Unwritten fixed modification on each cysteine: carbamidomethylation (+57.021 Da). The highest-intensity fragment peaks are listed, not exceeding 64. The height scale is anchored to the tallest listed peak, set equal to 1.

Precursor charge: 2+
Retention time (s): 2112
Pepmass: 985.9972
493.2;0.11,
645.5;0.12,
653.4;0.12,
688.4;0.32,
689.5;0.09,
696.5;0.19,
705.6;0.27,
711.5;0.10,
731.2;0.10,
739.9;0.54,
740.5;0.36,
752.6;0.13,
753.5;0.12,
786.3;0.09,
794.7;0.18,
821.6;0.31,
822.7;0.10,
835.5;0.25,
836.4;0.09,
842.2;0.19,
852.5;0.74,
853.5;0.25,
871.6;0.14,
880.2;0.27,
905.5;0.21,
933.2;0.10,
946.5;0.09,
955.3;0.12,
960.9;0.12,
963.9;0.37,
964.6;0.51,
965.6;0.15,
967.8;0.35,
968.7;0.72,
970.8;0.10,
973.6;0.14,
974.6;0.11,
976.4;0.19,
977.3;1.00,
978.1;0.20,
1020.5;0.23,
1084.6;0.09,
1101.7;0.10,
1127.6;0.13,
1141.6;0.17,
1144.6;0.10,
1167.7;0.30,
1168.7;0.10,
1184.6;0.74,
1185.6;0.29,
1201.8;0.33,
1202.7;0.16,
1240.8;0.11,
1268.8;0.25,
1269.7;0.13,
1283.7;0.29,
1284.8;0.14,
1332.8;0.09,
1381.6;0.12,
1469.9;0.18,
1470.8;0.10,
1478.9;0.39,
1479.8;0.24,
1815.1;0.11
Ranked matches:
1. VINGTWVGYEFPGYRGR (fairly high, 90%)
PTMs: none | Calculated mass: 1969.9799 Da | Mass error: -0.0 ppm | Bonds covered: 6 of 16 | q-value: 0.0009 | Source protein: Beta-crystallin B3 (Crybb3, Q9JJU9) | Location: 153-169 | Taxon: Mus musculus | Order taken from the database: V1-I2, N3-G4, T5-V7, Y9-E10, P12-R17
Matched peaks: b6-18 at 653.4; y6 at 705.6; b7-18 at 752.6; y13^2 at 794.7; y7-17 at 835.5; y7-17 isotope at 836.4; y7 at 852.5; y7 isotope at 853.5; y15^2 at 880.2; b9-17 at 973.6; precursor-18^2 at 977.3; b10-18 at 1101.7; y9-17 at 1127.6; y9 at 1144.6; y10 at 1201.8; y10 isotope at 1202.7; y11-17 at 1283.7; y11-17 isotope at 1284.8; y12-17 at 1469.9; y12-17 isotope at 1470.8

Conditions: The sample analysed here came from Mus musculus. For digestion, trypsin was used. The measurements were made on LTQ Orbitrap Velos. Fragment masses are of low resolution, good to about 0.5 m/z.